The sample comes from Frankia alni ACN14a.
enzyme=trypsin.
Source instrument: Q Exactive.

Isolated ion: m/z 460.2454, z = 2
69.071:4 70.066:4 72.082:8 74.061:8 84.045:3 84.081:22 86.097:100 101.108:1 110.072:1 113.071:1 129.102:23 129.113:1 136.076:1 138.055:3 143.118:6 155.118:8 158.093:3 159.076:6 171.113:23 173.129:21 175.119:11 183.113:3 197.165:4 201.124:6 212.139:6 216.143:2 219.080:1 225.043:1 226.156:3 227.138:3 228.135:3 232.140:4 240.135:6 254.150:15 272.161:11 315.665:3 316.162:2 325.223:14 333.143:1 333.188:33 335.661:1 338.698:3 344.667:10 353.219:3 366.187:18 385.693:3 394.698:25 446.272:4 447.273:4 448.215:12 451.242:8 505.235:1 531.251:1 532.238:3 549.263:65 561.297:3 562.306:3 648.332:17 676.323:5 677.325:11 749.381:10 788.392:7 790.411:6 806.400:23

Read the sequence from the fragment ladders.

The precursor, m/z 460.2454 with charge state 2+, has neutral mass 918.476 Da.

The y series goes from the C-terminus, and its starting value is water plus a proton (19.018):
y1 175.119: +156.101 = R
y2 232.140: +57.021 = G
y3 333.188: +101.048 = T
y4 448.215: +115.027 = D
y5 549.263: +101.048 = T
y6 648.332: +99.069 = V
y7 749.381: +101.049 = T
y8 806.400: +57.019 = G
Delta mass, final y ion to intact peptide (MH+): 113.08 = L/I

b-ion ladder, read starting at the N-terminus, from a single proton (1.007):
b2 171.113: +170.106 = a gap (could be A + V, or G + L/I, in either order)
b3 272.161: +101.048 = T

IGTVTDTGR is the matched peptide, and its calculated mass is 918.477 Da. Telling L from I takes more than these masses.

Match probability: 99%
Annotated peaks:
| m/z | ion |
|---|---|
| 72.082 | immonium V |
| 74.061 | immonium T |
| 86.097 | immonium L/I |
| 129.113 | immonium R |
| 143.118 | a2 |
| 158.093 | y1-NH3 |
| 159.076 | GT internal |
| 171.113 | b2 |
| 173.129 | TV-CO internal |
| 175.119 | y1 |
| 183.113 | TV-H2O internal |
| 201.124 | TV internal |
| 232.140 | y2 |
| 254.150 | b3-H2O |
| 272.161 | b3 |
| 315.665 | y6-H2O^2+ |
| 316.162 | y3-NH3 |
| 333.188 | y3 |
| 353.219 | b4-H2O |
| 366.187 | y7-H2O^2+ |
| 394.698 | y8-H2O^2+ |
| 448.215 | y4 |
| 451.242 | prec-H2O^2+ |
| 531.251 | y5-H2O |
| 532.238 | y5-NH3 |
| 549.263 | y5 |
| 648.332 | y6 |
| 749.381 | y7 |
| 788.392 | y8-H2O |
| 806.400 | y8 |